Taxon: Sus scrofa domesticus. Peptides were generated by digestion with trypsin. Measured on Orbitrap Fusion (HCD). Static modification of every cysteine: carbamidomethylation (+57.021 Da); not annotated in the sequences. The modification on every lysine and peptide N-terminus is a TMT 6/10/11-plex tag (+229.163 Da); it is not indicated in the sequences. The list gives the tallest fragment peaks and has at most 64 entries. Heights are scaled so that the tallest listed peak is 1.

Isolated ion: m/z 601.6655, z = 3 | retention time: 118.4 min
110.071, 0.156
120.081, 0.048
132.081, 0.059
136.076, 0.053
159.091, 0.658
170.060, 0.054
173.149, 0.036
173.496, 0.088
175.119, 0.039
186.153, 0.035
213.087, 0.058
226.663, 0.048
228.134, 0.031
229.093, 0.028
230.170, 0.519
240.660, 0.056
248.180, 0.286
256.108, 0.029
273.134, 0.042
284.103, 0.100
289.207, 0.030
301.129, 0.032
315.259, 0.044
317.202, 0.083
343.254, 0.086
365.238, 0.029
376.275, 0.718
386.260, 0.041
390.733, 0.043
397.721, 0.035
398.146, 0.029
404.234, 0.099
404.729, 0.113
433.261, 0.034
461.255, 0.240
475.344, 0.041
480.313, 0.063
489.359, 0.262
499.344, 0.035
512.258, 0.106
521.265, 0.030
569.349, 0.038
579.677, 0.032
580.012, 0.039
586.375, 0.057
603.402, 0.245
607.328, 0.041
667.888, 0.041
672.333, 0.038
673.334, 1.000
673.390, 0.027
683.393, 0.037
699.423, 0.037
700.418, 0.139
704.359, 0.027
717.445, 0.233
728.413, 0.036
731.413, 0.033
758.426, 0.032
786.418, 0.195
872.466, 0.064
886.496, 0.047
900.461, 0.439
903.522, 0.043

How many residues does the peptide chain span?
A total of 12 residues.

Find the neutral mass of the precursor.
The value is 1801.975 Da, the product of (m/z − 1.00728) and 3.

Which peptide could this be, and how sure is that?
1. SSGPDLNWNNLK, firm

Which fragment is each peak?
  159.091 imm W
  213.087 PD internal
  228.134 LN internal
  229.093 NN internal
  230.170 whole tag
  273.134 NW-28 internal
  289.207 a1
  301.129 NW internal
  317.202 b1
  376.275 y1
  404.234 b2
  433.261 a3
  461.255 b3
  489.359 y2
  586.375 y3-17
  603.402 y3
  673.334 b5
  700.418 y4-17
  717.445 y4
  758.426 a6
  786.418 b6
  872.466 a7
  886.496 y5-17
  900.461 b7
  903.522 y5

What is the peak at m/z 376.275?
At m/z 376.275 the ion is y1, which denotes the last residue (K), charge 1+.

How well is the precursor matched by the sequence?
m/z calculated: 601.6649. Resulting error: +1.0 ppm.